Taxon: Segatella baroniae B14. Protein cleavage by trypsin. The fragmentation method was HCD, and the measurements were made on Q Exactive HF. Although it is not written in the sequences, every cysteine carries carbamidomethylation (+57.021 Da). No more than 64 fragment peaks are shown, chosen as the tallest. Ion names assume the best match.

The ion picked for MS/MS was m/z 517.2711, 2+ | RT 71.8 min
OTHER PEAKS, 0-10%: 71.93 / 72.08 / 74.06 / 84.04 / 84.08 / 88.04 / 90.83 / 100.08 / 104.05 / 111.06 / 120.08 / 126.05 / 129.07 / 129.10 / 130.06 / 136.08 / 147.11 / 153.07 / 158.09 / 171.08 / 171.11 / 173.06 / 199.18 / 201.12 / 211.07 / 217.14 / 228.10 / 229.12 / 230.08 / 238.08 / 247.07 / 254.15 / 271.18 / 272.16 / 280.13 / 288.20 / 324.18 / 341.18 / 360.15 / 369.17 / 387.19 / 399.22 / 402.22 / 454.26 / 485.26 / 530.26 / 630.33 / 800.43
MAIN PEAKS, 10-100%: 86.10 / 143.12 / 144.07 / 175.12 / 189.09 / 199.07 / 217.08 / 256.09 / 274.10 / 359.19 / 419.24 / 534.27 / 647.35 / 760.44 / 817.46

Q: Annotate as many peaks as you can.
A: [(175.12, "y1 +R"), (288.20, "y2 +I"), (419.24, "y3 +M"), (534.27, "y4 +D"), (647.35, "y5 +L"), (324.18, "y5 2+"), (760.44, "y6 +I"), (817.46, "y7 +G"), (217.08, "b2 +DT"), (274.10, "b3 +G"), (387.19, "b4 +I"), (158.09, "y1-NH3"), (271.18, "y2-NH3"), (402.22, "y3-NH3"), (630.33, "y5-NH3"), (800.43, "y7-NH3"), (199.07, "b2-H2O"), (256.09, "b3-H2O"), (369.17, "b4-H2O"), (88.04, "a1"), (189.09, "a2"), (359.19, "a4"), (143.12, "internal GI-CO"), (171.11, "internal GI"), (201.12, "internal LD-CO"), (229.12, "internal LD"), (247.07, "internal DM"), (254.15, "internal TGI-H2O"), (272.16, "internal TGI"), (399.22, "internal GILD"), (74.06, "immonium T"), (86.10, "immonium L/I"), (104.05, "immonium M")]

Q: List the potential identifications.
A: DTGILDMIR
Match confidence: secure, 99%